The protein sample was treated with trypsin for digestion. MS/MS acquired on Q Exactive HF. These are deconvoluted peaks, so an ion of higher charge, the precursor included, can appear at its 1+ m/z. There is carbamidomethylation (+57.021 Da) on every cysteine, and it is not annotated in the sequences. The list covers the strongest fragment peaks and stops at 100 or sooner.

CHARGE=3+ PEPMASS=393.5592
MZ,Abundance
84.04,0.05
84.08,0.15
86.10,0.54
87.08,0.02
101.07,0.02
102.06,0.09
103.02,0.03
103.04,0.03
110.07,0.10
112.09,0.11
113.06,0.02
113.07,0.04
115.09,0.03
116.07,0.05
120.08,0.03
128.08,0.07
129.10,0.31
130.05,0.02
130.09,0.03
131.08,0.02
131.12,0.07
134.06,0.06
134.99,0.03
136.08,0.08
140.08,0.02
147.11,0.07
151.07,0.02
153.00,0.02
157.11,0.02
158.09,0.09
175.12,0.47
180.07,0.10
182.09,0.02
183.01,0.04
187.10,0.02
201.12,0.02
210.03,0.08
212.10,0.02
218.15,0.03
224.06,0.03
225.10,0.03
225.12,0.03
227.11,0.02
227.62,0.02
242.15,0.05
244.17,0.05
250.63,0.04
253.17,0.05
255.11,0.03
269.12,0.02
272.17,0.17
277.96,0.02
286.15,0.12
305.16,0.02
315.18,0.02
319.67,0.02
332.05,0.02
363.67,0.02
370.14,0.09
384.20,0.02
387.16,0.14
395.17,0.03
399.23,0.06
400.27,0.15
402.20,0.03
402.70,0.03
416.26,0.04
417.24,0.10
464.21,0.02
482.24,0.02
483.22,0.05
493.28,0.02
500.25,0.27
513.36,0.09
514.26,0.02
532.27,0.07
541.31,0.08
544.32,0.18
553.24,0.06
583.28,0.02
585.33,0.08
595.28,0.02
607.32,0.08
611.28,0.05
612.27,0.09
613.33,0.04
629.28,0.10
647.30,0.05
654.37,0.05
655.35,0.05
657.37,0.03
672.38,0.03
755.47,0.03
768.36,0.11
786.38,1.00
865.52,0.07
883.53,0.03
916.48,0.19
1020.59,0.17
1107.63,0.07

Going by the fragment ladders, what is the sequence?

Precursor: m/z 393.5592; charge: 3+; neutral mass: 1177.656 Da.

From a start of water plus a proton (19.018), the y ions read from the C-terminal end:
y1 175.12: +156.10 = R
y2 272.17: +97.05 = P
y3 400.27: +128.10 = K
y4 513.36: +113.09 = L/I
y ion 883.53: +370.17 = a stretch of undetermined residues
y ion 1020.59: +137.06 = H
y ion 1107.63: +87.04 = S
Interval from the last y ion to the full peptide (MH+): 71.03 = A

Result: ASH[gap 370.17]LKPR, incomplete where a mass is shown. L is written for L/I.

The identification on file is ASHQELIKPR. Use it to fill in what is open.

370.17: QEL, 370.185 by calculation
Whole peptide: calculated 1177.657 Da, measured 1177.656.

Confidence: confident
Annotated peaks:
mz,ion
84.04,Imm-E-H2O
84.08,Imm-K-NH3
86.10,Imm-L/I
101.07,Imm-Q
102.06,Imm-E
110.07,Imm-H
112.09,Imm-R-NH3
131.08,a2+
157.11,y1-H2O+
158.09,y1-NH3+
175.12,y1+
272.17,y2+
395.17,int HQE
400.27,y3+
513.36,y4+
553.24,b5+
865.52,y7-H2O+
883.53,y7+
1020.59,y8+
1107.63,y9+